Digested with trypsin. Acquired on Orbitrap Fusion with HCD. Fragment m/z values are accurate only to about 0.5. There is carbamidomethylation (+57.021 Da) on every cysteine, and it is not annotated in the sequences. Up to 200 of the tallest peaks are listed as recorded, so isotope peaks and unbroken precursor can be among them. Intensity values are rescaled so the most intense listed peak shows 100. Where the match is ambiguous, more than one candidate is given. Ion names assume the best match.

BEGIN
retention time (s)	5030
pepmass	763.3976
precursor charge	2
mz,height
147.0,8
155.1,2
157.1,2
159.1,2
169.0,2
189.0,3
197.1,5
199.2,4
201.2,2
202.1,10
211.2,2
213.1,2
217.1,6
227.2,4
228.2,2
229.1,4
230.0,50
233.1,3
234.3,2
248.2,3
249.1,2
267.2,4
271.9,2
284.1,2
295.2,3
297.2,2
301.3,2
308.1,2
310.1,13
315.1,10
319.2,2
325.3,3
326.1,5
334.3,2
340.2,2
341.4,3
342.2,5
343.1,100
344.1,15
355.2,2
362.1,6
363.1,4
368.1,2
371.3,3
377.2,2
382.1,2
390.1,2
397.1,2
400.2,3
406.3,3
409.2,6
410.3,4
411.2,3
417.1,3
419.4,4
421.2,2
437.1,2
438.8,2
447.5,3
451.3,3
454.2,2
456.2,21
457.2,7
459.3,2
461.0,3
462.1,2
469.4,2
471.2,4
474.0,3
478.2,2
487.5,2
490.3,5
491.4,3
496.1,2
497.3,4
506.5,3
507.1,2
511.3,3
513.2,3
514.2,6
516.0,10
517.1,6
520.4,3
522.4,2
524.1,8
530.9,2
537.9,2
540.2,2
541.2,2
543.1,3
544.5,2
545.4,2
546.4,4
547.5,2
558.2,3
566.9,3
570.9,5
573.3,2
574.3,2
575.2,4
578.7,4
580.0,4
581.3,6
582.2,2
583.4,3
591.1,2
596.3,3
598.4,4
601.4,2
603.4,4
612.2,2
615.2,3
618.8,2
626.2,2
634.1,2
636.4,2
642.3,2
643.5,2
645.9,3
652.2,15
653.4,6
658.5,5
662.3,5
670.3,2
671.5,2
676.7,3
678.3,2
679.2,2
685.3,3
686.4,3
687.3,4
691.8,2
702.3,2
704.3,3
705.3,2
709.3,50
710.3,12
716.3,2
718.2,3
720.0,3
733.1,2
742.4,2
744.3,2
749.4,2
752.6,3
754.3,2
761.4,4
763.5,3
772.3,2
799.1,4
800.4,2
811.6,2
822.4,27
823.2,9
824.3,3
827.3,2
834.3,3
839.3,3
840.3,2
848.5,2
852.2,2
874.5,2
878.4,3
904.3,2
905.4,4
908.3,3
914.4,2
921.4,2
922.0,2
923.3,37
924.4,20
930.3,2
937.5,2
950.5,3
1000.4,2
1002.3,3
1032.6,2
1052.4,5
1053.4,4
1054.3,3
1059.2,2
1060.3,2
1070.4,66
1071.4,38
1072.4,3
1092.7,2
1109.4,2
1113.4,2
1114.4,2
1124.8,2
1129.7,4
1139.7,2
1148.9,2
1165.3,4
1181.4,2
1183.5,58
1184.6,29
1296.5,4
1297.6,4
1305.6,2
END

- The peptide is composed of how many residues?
  It contains 14 residues.

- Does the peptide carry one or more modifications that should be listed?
  No, nothing to report.

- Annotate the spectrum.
  147.0 y1 +K
310.1 y2 +Y
409.2 y3 +V
524.1 y4 +D
581.3 y5 +G
652.2 y6 +A
709.3 y7 +G
822.4 y8 +I
923.3 y9 +T
1070.4 y10 +F
1183.5 y11 +I
230.0 b2 +ND
343.1 b3 +I
456.2 b4 +I
704.3 b6 +FT
1002.3 b10
905.4 y9-H2O
213.1 b2-NH3
326.1 b3-NH3
687.3 b6-NH3
800.4 b7-NH3
202.1 a2
315.1 a3
457.2 b4 isotope
582.2 y5 isotope
710.3 y7 isotope
823.2 y8 isotope
924.4 y9 isotope
1071.4 y10 isotope
1184.6 y11 isotope

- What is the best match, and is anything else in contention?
  #1 NDIIFTIGAGDVYK (confidence 99%)

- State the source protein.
  UDP-N-acetylmuramate--L-alanine ligase (murC, D6GSN4), residues 428 to 441.